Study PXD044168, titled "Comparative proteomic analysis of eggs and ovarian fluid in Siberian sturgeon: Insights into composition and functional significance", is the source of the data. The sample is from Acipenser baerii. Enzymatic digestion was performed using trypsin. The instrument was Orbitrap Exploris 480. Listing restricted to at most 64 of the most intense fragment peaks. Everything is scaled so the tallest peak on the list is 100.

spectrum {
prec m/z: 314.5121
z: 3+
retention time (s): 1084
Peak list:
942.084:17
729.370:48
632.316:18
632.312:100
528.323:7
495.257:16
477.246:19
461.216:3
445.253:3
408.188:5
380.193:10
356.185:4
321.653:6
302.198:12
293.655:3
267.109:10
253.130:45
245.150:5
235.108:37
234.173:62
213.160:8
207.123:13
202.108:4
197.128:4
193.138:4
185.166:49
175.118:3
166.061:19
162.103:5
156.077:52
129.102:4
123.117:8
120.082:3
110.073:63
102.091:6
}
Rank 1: LVPHELPH - very strong
PTMs: none
Explained intensity: 51%
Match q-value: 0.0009
Precursor neutral mass: 940.514 Da
Explained peaks:
110.073,imm. H
156.077,y1
185.166,a2
197.128,int(VP)
213.160,b2
253.130,y2
267.109,int(HE)
356.185,y6-H2O++
380.193,int(HEL)
477.246,y4-H2O
495.257,y4
632.316,y5
729.370,y6